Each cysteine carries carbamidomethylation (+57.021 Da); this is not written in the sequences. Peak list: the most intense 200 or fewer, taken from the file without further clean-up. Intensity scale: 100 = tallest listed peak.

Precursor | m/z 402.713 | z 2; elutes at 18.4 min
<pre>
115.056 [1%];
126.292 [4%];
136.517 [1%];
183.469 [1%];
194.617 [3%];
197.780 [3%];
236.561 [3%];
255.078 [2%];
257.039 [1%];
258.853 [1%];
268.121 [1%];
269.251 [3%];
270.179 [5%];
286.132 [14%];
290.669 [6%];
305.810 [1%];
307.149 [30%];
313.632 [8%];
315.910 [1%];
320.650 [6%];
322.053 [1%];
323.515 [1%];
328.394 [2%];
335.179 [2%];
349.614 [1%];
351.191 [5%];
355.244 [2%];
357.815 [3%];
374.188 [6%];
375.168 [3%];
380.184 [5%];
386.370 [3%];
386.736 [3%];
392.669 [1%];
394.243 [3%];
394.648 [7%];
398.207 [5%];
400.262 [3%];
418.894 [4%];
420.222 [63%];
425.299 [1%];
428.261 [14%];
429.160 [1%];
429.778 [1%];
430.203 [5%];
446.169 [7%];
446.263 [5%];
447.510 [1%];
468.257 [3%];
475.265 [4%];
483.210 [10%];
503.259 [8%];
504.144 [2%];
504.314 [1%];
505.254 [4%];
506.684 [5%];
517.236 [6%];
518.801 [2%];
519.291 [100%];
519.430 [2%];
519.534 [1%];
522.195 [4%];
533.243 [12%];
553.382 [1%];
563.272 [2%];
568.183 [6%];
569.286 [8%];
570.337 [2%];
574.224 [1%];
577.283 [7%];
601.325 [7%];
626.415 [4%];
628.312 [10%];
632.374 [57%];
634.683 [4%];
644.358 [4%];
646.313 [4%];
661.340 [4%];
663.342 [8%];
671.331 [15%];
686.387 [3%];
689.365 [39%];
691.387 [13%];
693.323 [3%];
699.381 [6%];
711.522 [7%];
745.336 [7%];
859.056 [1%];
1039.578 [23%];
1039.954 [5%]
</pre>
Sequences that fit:
#1 DGLVLCK (prob. 0.85)
Theoretical neutral mass: 803.4211 Da
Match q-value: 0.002
Protein match: Fimbrin (PDIGIT_LOCUS8514, A0A9W4XKY7)
Species: Periconia digitata
Observed mass: 803.411 Da
Peak labels: 270.179: int(GLV), 307.149: y2, 420.222: y3, 519.291: y4, 632.374: y5

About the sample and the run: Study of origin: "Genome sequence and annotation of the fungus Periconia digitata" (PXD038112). Sample origin: Periconia digitata. Sample details: strain: Y3 (CNCM I-4278); material: mycelium. Protease used: trypsin. Recorded on timsTOF Pro.